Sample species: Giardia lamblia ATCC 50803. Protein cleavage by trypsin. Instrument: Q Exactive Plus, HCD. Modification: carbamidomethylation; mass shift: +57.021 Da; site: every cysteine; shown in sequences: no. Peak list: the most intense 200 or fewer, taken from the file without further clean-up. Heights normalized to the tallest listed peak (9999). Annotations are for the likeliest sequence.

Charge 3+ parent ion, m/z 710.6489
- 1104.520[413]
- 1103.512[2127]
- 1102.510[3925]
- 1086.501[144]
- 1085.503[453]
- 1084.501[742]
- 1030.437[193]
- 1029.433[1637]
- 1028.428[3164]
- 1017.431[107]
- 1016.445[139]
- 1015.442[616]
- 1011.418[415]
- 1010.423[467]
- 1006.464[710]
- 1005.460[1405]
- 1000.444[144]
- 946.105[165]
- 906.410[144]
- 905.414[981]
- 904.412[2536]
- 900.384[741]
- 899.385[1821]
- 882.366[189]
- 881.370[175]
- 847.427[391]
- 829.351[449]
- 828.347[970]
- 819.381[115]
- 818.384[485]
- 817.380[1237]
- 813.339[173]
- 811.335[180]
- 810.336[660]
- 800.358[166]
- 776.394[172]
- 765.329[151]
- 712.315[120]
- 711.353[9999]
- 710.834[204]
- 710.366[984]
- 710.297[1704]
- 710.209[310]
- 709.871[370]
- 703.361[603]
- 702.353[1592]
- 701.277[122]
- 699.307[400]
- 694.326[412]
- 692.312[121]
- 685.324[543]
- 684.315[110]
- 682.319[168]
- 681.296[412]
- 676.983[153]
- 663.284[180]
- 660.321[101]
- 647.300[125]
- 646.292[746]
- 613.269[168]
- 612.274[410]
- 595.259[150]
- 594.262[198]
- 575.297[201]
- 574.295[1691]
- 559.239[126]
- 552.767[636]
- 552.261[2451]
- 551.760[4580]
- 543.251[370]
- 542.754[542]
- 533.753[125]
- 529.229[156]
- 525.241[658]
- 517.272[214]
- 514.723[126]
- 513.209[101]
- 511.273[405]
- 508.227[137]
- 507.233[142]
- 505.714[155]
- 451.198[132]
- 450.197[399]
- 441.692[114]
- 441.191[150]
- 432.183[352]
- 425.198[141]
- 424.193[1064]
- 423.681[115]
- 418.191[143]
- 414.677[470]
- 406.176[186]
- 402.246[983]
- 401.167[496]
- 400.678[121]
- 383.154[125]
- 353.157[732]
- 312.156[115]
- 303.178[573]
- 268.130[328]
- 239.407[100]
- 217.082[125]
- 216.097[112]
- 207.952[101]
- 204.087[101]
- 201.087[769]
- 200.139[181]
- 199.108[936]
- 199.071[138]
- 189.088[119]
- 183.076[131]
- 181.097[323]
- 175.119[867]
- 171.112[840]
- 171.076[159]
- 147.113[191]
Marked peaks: 551.760: y10^2 | 1102.510: y10 | 1028.428: b10 | 904.412: y8 | 552.261: y10^2 13C | 1103.512: y10 13C | 899.385: b9 | 574.295: y5 | 1029.433: b10 13C | 702.353: y6 | 1005.460: y9 | 817.380: y7 | 424.193: b4 | 402.246: y3 | 905.414: y8 13C | 828.347: b8 | 199.108: int(PT) | 175.119: y1 | 171.112: int(PT-CO) | 201.087: int(EA) | 1084.501: y10-H2O | 900.384: b9 13C | 353.157: b3 | 1006.464: y9 13C | 810.336: b8-H2O | 525.241: b5 | 552.767: y10^2 13C2 | 703.361: y6 13C | 303.178: y2 | 685.324: y6-NH3 | 542.754: y10-H2O^2 | 401.167: int(PTSD) | 818.384: y7 13C | 414.677: b8^2 | 1010.423: b10-H2O | 1085.503: y10-H2O 13C | 829.351: b8 13C | 1011.418: b10-H2O 13C | 1104.520: y10 13C2 | 681.296: b7-H2O | 612.274: b6 | 699.307: b7 | 450.197: b9^2 | 543.251: y10-H2O^2 13C | 181.097: int(PT-H2O) | 517.272: y4 | 575.297: y5 13C | 594.262: b6-H2O | 1030.437: b10 13C2 | 882.366: b9-NH3 | 811.335: b8-H2O 13C | 881.370: b9-H2O | 800.358: y7-NH3 | 171.076: int(TS-H2O) | 529.229: int(PTSDQ) | 505.714: b10-H2O^2 | 441.191: b9-H2O^2 | 1086.501: y10-H2O 13C2 | 906.410: y8 13C2 | 507.233: b5-H2O | 425.198: b4 13C | 199.071: b2-NH3 | 183.076: int(EA-H2O) | 217.082: int(SE) | 400.678: y7-NH3^2 | 189.088: int(TS) | 819.381: y7 13C2 | 441.692: b9-H2O^2 13C | 216.097: b2 | 204.087: b4-NH3^2
Candidate: TNHATSSEAEPTSDQGDVQR
Reliability: high
Also possible: nothing close
PTMs: none
Precursor error: -0.4 ppm
Intensity explained: 71%
Backbone bonds with an ion: 18 of 19
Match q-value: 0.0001
From protein: PQ loop repeat-containing protein (GL50803_0015292, A0A644F0L0)
Protein positions: 133-152
Organism: Giardia intestinalis
Stretches of unproven order: T1-N2